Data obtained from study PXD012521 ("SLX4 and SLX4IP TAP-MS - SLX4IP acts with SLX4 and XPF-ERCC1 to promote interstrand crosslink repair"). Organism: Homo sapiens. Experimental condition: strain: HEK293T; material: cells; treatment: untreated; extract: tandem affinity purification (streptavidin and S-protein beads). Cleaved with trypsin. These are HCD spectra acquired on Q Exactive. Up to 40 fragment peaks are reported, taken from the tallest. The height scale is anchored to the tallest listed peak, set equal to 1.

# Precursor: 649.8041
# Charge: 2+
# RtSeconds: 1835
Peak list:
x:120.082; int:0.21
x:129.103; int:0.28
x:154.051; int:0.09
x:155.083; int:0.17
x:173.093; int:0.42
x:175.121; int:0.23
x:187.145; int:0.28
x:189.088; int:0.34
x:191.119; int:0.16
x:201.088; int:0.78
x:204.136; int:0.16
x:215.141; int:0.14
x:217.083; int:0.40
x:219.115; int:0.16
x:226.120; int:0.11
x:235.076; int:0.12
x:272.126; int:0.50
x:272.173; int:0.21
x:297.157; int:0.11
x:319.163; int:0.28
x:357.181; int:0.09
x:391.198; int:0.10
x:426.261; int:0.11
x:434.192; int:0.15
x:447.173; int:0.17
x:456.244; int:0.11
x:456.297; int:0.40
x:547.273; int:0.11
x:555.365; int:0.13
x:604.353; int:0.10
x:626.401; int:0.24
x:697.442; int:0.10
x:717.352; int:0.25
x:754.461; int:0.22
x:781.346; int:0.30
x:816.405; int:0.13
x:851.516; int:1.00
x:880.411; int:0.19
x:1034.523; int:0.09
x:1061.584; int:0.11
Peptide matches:
- AEAFVSM[Oxidation]IDN[Deamidated]GK (0.99)
Calculated monoisotopic mass: 1297.5860 Da | Backbone bonds with an ion: 8 of 11 | Protein match: Structure-specific endonuclease subunit EME1 (EME1, Q96AY2) | Position in protein: 318-329 | Protein's organism: Homo sapiens
Interpreted peaks: immonium F at 120.08; y1-H2O at 129.10; a2 at 173.09; b2 at 201.09; y2 at 204.14; b3 at 272.13; y3 at 319.16; y4 at 434.19; y5 at 547.27; y7 at 781.35; y8 at 880.41; y10-CH4SO at 1034.52